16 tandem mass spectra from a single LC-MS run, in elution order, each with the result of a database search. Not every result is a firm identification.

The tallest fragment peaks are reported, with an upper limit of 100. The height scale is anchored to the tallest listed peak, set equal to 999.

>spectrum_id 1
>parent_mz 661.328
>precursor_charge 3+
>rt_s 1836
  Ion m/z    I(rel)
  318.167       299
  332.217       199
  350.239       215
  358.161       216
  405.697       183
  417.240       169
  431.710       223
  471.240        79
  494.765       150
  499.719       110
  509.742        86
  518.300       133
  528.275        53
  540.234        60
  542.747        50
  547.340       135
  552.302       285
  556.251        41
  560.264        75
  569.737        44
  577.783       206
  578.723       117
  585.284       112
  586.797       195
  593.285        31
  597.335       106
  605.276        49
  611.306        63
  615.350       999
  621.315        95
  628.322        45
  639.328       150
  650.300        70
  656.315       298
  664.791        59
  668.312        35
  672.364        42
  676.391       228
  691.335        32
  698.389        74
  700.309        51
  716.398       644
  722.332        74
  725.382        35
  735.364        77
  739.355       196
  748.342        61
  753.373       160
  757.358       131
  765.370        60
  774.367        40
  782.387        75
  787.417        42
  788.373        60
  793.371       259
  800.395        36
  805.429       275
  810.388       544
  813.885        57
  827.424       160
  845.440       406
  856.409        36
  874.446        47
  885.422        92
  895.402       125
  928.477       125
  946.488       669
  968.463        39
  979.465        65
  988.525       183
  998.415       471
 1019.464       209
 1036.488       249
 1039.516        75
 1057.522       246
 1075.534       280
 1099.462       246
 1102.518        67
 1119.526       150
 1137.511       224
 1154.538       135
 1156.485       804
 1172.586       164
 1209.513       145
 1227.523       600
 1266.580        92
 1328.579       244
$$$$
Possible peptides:
1) HVLW[Oxidation]SNGPETETPTVGNK (0.55)
2) H[Oxidation]VLWSNGPETETPTVGNK (0.20)
3) anything else (0.25)
Localization is not certain.
Fragment annotation (best match): b7++ (405.697), b9-H2O++ (509.742), y5+ (518.300), b10-H2O++ (560.264), y11++ (586.797), y6-H2O+ (597.335), y6+ (615.350), b5-H2O+ (621.315), b5+ (639.328), y7-H2O+ (698.389), y7+ (716.398), b6-H2O+ (735.364), b6+ (753.373), b14-H2O++ (774.367), b7-NH3+ (793.371), b7+ (810.388), y8-H2O+ (827.424), y8+ (845.440), y9-H2O+ (928.477), y9+ (946.488), b9-NH3+ (1019.464), b9+ (1036.488), y10-H2O+ (1057.522), y10+ (1075.534), b10-H2O+ (1119.526), y11+ (1172.586), b11+ (1266.580)

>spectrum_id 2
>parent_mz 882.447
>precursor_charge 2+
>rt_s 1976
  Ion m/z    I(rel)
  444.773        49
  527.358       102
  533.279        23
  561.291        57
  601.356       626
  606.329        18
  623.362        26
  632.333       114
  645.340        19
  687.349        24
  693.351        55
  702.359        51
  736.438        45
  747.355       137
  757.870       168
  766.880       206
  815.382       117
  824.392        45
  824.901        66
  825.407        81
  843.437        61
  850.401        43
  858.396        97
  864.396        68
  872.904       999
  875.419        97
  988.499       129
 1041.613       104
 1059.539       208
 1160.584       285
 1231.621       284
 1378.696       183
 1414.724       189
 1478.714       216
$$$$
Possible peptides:
1) LGSQFATAIQN[Deamidated]ASETPK (0.99)
Formula: C76H122N20O28
Theoretical neutral mass: 1762.8737 Da
Residues the ladder does not order: L1-Q4, S13-K17
Fragment annotation: b5+ (533.279), y5+ (561.291), y6+ (632.333), b7-H2O+ (687.349), y7+ (747.355), y8-NH3+ (858.396), y8+ (875.419), y9+ (988.499), y10+ (1059.539), y11+ (1160.584), y12+ (1231.621), y13+ (1378.696)

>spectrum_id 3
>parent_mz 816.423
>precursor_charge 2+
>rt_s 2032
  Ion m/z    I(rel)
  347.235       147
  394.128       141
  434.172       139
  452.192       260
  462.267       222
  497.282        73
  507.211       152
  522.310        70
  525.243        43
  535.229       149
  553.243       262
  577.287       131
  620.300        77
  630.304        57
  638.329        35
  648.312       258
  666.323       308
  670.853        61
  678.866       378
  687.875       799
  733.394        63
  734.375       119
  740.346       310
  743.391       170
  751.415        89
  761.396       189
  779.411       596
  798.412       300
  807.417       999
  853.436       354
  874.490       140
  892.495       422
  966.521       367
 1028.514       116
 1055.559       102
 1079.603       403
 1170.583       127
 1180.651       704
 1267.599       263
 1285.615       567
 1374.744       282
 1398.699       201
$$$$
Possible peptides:
1) EQH[Carbamidomethyl]TLIIYDDLSK (0.75)
2) anything else (0.25)
Fragment annotation: y3+ (347.235), int YDD (394.128), b3+ (452.192), int IYDD (507.211), int H[Carbamidomethyl]TLI (522.310), a4+ (525.243), b4-H2O+ (535.229), b4+ (553.243), y5+ (577.287), a5+ (638.329), b5-H2O+ (648.312), b5+ (666.323), y11-H2O++ (678.866), y11++ (687.875), y6+ (740.346), y12-NH3++ (743.391), a6+ (751.415), b6-H2O+ (761.396), b6+ (779.411), precursor-H2O++ (807.417), y7+ (853.436), b7-H2O+ (874.490), b7+ (892.495), y8+ (966.521), b8+ (1055.559), y9+ (1079.603), b9+ (1170.583), y10+ (1180.651), b10-H2O+ (1267.599), b10+ (1285.615), y11+ (1374.744), b11+ (1398.699)

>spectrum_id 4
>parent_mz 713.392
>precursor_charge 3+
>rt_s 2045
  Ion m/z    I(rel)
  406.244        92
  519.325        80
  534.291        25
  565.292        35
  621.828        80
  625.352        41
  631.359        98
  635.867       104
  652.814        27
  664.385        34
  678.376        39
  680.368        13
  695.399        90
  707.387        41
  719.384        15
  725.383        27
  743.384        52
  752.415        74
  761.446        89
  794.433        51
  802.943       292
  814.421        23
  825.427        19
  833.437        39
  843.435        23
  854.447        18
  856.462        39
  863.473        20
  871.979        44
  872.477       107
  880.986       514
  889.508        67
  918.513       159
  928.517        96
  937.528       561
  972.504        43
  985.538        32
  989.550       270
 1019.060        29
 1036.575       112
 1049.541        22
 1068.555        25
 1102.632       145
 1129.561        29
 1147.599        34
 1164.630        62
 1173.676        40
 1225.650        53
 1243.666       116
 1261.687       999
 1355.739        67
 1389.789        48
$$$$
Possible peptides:
1) TYLK[Formyl]TNKPQFQEIIASTK (0.90)
Formula: C97H156N24O30
Theoretical neutral mass: 2137.1419 Da
Residues the ladder does not order: E12-K18
Fragment annotation: b4+ (534.291), y16+++ (625.352), b11-H2O++ (680.368), y12++ (695.399), precursor-H2O+++ (707.387), y13++ (752.415), y7+ (761.446), y14-NH3++ (794.433), y14++ (802.943), y15-H2O++ (871.979), y8-NH3+ (872.477), y15++ (880.986), y8+ (889.508), y16-H2O++ (928.517), y16++ (937.528), y17++ (1019.060), y9+ (1036.575), y10-NH3+ (1147.599), y10+ (1164.630), y11-H2O+ (1243.666), y11+ (1261.687), y12+ (1389.789)

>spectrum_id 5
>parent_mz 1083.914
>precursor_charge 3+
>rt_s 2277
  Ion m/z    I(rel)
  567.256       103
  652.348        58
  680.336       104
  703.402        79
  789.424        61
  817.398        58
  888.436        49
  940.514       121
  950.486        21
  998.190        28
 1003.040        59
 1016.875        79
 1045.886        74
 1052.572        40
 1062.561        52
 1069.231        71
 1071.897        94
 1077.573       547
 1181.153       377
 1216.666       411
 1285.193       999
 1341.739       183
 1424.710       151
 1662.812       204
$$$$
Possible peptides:
1) LSGGDHIHAGTVVGKLEGDRESTLGFVDLLR as its M+1 isotope (0.90)
Formula: C141H230N42O46
Theoretical neutral mass: 3247.6949 Da
Residues the ladder does not order: G3-H6, G10-V12, G14-E17, G18-D19, R20-D28, L29-R31
Fragment annotation: b6+ (567.256), a7+ (652.348), b7+ (680.336), y12++ (703.402), y14++ (789.424), b8+ (817.398), b9+ (888.436), y18++ (1003.040), y29+++ (1016.875), y30+++ (1045.886), y19++ (1052.572), precursor-H2O+++ (1077.573), y22++ (1181.153), y23++ (1216.666), y24++ (1285.193), y25++ (1341.739), b28++ (1424.710)

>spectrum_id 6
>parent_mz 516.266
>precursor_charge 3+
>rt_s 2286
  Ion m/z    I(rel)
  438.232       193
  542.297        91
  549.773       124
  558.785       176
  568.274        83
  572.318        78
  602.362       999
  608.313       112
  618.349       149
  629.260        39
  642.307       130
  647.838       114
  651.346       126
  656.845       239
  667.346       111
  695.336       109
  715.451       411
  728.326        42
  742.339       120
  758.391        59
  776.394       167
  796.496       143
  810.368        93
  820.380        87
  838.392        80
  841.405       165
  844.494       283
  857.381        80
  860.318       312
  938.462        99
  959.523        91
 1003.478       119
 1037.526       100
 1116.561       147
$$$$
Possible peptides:
1) SFPVLFDVDKVEK with an aluminium ion in place of three protons (+23.958 Da) (unlocalised) (0.40)
2) anything else (0.60)
Fragment annotation: y11+++ (438.232), y9-H2O++ (549.773), y9++ (558.785), y10++ (608.313), y5+ (618.349), y11-H2O++ (647.838), y11++ (656.845), int PVLFD[Cation:Al]V (695.336), y7-H2O+ (838.392), y8+ (1003.478), y9+ (1116.561)

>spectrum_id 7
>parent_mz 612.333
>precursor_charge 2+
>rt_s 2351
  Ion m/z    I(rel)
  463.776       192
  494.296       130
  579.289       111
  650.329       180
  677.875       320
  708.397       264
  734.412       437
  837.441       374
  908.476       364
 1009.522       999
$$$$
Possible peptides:
1) TLTAEAE[Methyl]SFLK (0.85)
2) anything else (0.15)
Formula: C55H90N12O19
Theoretical neutral mass: 1222.6445 Da
Residues the ladder does not order: T1-L2, A6-E7, S8-K11
Fragment annotation: y4+ (494.296), y6+ (708.397), y7+ (837.441), y8+ (908.476), y9+ (1009.522)

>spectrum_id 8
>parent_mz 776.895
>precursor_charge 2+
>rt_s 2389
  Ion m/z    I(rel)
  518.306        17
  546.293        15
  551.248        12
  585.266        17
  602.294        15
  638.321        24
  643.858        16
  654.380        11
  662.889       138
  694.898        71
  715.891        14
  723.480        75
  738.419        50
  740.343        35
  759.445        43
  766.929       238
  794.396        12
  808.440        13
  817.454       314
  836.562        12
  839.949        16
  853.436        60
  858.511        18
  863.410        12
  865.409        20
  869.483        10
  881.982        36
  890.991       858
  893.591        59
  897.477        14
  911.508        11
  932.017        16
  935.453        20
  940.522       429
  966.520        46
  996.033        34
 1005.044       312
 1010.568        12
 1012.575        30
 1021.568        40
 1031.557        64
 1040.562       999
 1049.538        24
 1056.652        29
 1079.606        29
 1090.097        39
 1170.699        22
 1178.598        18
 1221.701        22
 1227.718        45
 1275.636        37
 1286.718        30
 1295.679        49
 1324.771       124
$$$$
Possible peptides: no confident match

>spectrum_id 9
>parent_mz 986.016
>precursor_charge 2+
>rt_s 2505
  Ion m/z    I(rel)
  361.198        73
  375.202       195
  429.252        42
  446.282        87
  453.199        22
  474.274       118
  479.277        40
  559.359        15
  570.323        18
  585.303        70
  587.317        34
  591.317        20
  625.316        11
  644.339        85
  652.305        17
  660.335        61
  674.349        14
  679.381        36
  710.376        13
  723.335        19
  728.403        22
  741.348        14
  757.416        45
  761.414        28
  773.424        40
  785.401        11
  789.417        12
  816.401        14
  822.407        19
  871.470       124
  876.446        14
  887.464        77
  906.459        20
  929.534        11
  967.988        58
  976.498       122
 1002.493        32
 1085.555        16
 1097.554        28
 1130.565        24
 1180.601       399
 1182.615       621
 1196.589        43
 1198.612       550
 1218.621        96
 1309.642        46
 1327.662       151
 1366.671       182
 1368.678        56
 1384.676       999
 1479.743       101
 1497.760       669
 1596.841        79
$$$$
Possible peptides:
1) IFNVLGEP[Oxidation]VDNLGPVDTR (0.70)
2) anything else (0.30)
Fragment annotation: b3+ (375.202), b4+ (474.274), b5-NH3+ (570.323), y5+ (587.317), y6+ (644.339), y7+ (757.416), b7+ (773.424), y8+ (871.470), y10+ (1085.555), y11-H2O+ (1180.601), b11-H2O+ (1196.589), y11+ (1198.612), y12-H2O+ (1309.642), y12+ (1327.662), y13-H2O+ (1366.671), y13+ (1384.676), y14-H2O+ (1479.743), y14+ (1497.760), y15+ (1596.841)

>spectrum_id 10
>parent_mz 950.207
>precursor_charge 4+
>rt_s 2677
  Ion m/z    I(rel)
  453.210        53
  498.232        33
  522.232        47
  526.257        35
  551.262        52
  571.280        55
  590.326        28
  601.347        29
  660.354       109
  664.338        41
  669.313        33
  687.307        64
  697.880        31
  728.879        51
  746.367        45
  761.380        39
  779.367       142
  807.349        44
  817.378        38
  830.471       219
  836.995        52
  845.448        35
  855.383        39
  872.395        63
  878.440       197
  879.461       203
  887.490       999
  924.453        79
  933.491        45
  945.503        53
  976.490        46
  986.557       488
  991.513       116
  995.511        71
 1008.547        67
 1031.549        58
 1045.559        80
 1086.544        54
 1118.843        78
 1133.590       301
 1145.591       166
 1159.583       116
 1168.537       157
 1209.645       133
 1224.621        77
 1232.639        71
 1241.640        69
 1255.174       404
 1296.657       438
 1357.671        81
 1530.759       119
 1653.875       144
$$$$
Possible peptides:
1) ENINSFQGLLDGKYDDLSEQSFYM[Oxidation]VGGIDEVVAK as its M+1 isotope (0.60)
2) anything else (0.40)
Fragment annotation: b4-H2O+ (453.210), y6+ (660.354), b6-H2O+ (687.307), y8+ (830.471), b8-H2O+ (872.395), y9+ (887.490), y10+ (986.557), y11+ (1133.590), b21-H2O++ (1168.537), y12+ (1296.657), y14+ (1530.759)

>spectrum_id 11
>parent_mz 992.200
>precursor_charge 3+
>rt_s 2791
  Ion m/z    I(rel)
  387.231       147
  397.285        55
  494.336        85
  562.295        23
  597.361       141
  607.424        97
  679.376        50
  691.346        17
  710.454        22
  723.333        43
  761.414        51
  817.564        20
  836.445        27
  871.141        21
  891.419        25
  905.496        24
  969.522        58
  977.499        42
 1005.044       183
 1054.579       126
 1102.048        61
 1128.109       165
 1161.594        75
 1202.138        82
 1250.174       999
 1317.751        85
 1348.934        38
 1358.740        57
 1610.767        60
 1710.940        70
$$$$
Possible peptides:
1) FLSQPFFVAEVFTGSPGKYVGLAE[Methyl]TIR (0.20)
2) FLSQPFFVAEVFTGSPGK[Methyl]YVGLAETIR (0.10)
3) anything else (0.70)
Localization is not certain.
Fragment annotation (best match): y7++ (387.231), int PFFVAE (691.346), y18++ (969.522), y19++ (1005.044), y20++ (1054.579), y21++ (1128.109), y23++ (1250.174), y12+ (1317.751)

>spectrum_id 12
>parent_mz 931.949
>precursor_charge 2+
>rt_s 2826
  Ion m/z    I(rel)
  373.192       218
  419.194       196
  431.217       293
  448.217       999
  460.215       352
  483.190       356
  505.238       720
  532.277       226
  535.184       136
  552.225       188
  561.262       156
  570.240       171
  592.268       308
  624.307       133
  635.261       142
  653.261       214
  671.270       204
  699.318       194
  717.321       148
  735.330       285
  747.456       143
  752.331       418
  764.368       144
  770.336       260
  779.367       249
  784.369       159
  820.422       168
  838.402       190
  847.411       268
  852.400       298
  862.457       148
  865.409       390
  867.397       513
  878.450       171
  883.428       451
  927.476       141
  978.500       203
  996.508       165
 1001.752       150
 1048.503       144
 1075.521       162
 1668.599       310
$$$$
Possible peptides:
1) TSYGFDVLLSSTSGPAFN (0.90)
Formula: C84H123N19O29
Theoretical neutral mass: 1861.8734 Da
Residues the ladder does not order: T1-D6, S10-T12, P15-N18
Fragment annotation: int GFDV (419.194), y4+ (448.217), int YGFD (483.190), y5+ (505.238), y6+ (592.268), b6-H2O+ (653.261), b6+ (671.270), b7-H2O+ (752.331), b7+ (770.336), b8-H2O+ (865.409), y9+ (867.397), b8+ (883.428), b9-H2O+ (978.500), b9+ (996.508), y11-H2O+ (1075.521)

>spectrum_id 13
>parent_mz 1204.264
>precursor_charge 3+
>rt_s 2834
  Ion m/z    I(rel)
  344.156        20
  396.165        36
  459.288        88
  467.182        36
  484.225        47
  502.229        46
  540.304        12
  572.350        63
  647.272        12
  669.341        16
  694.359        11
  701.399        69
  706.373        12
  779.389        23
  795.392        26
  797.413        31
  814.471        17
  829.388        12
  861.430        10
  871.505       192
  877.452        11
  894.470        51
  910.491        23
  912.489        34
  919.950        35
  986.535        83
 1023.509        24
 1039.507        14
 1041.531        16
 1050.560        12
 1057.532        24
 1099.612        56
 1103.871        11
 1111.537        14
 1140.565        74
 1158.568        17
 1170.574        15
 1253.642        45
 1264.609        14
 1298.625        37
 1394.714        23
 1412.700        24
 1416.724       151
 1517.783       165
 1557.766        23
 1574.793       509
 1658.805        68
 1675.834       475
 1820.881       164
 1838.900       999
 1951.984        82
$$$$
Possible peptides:
1) QSQSAPLTVEEQIM[Oxidation]TIYTGTN[Ammonia-loss]GYLDGLEIGQVR (0.70)
2) anything else (0.30)
Fragment annotation: b3+ (344.156), b5-H2O+ (484.225), b5+ (502.229), int PLTVE (540.304), y5+ (572.350), b7-H2O+ (694.359), y6+ (701.399), y15-NH3++ (779.389), b8-H2O+ (795.392), y7+ (814.471), y8+ (871.505), b9-H2O+ (894.470), b9+ (912.489), y17++ (919.950), y9+ (986.535), b10-H2O+ (1023.509), b10+ (1041.531), y10+ (1099.612), b11+ (1170.574), b12+ (1298.625), y13+ (1416.724), y14+ (1517.783), y15-NH3+ (1557.766), y15+ (1574.793), y16-NH3+ (1658.805), y16+ (1675.834), y17-H2O+ (1820.881), y17+ (1838.900), y18+ (1951.984)

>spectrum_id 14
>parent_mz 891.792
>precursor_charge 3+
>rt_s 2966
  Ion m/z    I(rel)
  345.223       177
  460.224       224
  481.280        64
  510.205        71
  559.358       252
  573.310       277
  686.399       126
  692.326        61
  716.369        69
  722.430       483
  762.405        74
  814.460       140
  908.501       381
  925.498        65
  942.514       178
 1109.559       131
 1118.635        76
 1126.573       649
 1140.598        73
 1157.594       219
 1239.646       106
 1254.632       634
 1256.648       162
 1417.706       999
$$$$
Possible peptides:
1) GGALGPVNIAYSGVYQW[Dioxidation]WYTIGLR (0.40)
2) anything else (0.60)
Fragment annotation: y3+ (345.223), y5+ (559.358), y6+ (722.430), b9-NH3+ (762.405), y7+ (908.501), y8-NH3+ (1109.559), y8+ (1126.573), b13+ (1157.594), b14-NH3+ (1239.646), y9+ (1254.632), b14+ (1256.648), y10+ (1417.706)

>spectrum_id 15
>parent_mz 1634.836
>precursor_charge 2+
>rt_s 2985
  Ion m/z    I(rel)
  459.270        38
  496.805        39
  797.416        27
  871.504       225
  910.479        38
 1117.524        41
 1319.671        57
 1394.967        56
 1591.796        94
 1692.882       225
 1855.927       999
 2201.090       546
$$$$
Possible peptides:
1) SAPLTVEEQIMTIYTGTNGYLDGLEIGQVR (0.60)
2) anything else (0.40)
Fragment annotation: y4+ (459.270), y8+ (871.504), y12+ (1319.671), y15+ (1591.796), y16+ (1692.882), y17+ (1855.927), y20+ (2201.090)

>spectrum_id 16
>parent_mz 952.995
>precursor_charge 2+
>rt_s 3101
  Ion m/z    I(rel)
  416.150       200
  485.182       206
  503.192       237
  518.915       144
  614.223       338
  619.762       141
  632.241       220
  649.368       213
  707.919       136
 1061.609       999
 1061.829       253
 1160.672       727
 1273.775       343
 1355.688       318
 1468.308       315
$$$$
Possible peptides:
1) FD[Dehydrated]GNSELVAELVALNGFK (0.25)
2) FDGNS[Dehydrated]ELVAELVALNGFK (0.10)
3) anything else (0.65)
Localization is not certain.
Fragment annotation (best match): b4+ (416.150), b5-H2O+ (485.182), b5+ (503.192), b6-H2O+ (614.223), b6+ (632.241), y6+ (649.368), y10+ (1061.609), y11+ (1160.672), y12+ (1273.775)

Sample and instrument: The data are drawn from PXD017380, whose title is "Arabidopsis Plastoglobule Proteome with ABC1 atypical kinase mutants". Sample organism: Arabidopsis thaliana. Sample conditions: strain: Col-0; time: 2.5 weeks growth; medium: soil, 16 hour photoperiod. The sample was digested using trypsin. Which instrument? Q Exactive.